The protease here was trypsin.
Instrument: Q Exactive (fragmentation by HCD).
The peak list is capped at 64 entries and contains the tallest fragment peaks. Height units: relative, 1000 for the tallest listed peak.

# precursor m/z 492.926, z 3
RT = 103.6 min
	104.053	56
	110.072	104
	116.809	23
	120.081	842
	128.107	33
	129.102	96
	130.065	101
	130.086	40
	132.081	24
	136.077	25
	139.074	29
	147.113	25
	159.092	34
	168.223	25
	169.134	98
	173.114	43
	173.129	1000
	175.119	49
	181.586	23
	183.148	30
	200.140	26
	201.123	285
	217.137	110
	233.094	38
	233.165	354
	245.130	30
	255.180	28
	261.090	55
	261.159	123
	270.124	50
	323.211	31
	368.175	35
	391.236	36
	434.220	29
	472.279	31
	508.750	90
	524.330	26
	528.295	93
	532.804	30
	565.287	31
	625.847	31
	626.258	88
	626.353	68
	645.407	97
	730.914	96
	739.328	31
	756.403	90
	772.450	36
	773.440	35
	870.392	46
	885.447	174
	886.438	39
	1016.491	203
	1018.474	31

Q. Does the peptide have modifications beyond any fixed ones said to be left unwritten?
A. No, there is none to report.

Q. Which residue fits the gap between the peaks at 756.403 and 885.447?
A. The gap is 129.044, which matches glutamate (E), residue mass 129.043.

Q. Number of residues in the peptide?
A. It has 12 residues.

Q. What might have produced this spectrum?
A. SLFLMEEVHMIK (prob. 0.99)

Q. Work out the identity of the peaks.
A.
173.129: a2
120.081: imm F
233.165: int. LF-CO
201.123: b2
1016.491: y8
885.447: y7
261.159: int. LF
217.137: int. LM-CO
110.072: imm H
129.102: y1-H2O
528.295: y4
508.750: y8 2+
756.403: y6
104.053: imm M
261.090: int. ME
130.086: y1-NH3
233.094: int. ME-CO
391.236: y3
368.175: int. VHM
565.287: y9 2+
245.130: int. LM
434.220: y7-H2O 2+
147.113: y1